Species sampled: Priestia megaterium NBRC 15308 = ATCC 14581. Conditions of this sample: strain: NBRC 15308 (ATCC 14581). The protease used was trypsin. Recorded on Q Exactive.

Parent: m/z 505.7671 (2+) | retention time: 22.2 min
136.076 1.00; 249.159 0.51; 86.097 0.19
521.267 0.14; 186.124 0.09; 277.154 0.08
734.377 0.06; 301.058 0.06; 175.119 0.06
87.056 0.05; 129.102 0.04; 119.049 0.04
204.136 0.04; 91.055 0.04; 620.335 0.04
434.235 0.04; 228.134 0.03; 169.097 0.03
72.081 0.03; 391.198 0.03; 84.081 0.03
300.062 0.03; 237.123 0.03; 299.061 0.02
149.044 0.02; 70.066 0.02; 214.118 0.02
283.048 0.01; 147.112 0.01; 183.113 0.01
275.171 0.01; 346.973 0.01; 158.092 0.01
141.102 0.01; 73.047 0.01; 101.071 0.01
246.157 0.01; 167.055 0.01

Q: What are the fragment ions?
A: 72.081 imm V; 86.097 imm L/I; 87.056 imm N; 136.076 imm Y; 158.092 y1-17; 175.119 y1; 186.124 internal-NV-28; 214.118 internal-NV; 228.134 internal-LN; 246.157 y2; 249.159 a2; 277.154 b2; 391.198 b3; 434.235 y4; 521.267 y5; 620.335 y6; 734.377 y7

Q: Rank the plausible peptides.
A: YLNVSSTAR (secure)

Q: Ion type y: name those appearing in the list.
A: y1, y2, y4, y5, y6 and y7.

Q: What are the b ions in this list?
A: b2 and b3.